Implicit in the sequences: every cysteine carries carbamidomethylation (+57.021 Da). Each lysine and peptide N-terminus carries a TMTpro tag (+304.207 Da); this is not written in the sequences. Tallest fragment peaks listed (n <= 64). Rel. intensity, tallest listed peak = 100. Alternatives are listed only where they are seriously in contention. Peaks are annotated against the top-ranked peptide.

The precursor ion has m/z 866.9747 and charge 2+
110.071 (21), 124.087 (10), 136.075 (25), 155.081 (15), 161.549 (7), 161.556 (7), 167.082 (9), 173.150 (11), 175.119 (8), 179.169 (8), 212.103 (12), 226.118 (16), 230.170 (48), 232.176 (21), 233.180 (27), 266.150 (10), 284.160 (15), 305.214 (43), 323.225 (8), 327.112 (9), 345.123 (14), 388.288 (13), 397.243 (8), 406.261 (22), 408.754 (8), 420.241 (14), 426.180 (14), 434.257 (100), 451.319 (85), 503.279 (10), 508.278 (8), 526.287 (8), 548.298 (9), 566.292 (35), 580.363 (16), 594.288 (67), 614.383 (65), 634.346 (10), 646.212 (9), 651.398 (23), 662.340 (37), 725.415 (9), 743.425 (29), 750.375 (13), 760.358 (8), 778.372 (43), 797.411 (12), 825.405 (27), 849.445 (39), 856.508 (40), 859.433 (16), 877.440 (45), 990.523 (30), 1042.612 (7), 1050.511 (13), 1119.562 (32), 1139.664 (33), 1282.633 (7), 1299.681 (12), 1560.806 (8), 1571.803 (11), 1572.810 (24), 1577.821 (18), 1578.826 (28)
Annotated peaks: 136.08 is Y immonium, 266.15 is internal PSV-H2O, 284.16 is internal PSV, 305.21 is intact tag, 327.11 is internal CPS-H2O, 345.12 is internal CPS, 397.24 is internal PSVL, 406.26 is a1+, 420.24 is y4-NH3++, 434.26 is b1+, 451.32 is y1+, 526.29 is internal PSVLE, 566.29 is a2+, 594.29 is b2+, 614.38 is y2+, 725.42 is y3-H2O+, 743.43 is y3+, 750.38 is a4+, 760.36 is b4-H2O+, 778.37 is b4+, 849.45 is a5+, 856.51 is y4+, 859.43 is b5-H2O+, 877.44 is b5+, 990.52 is b6+, 1042.61 is y6+, 1119.56 is b7+, 1139.66 is y7+, 1282.63 is b8+, 1299.68 is y8+
Top hit: ECPSVLEYK
Conf.: firm, 99%
Modifications: only the fixed ones
Calculated monoisotopic mass: 1731.9363 Da
Precursor mass error: -0.8 ppm
Protein match: Phosphoserine aminotransferase (PSAT1, Q9Y617)
Taxon: Homo sapiens
Precursor neutral mass: 1731.935 Da
Order taken from the database: none

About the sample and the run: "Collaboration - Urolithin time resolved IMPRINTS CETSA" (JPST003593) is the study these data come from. Species sampled: Homo sapiens. Time-resolved IMPRINTS-CETSA was used to profile changes in protein thermal stability and abundance in HEK293 cells treated with urolithin. Cells from three biological replicates treated with DMSO or urolithin for 30 min, 2 h, 6 h and 12 h were heated and multiplexed with TMT16 labels, and each multiplex was fractionated before LC-MS. Conditions of this sample: strain: HEK293; material: cells; fraction: 8. The protease used was trypsin. Tandem mass spectra were obtained on Q Exactive by means of HCD fragmentation.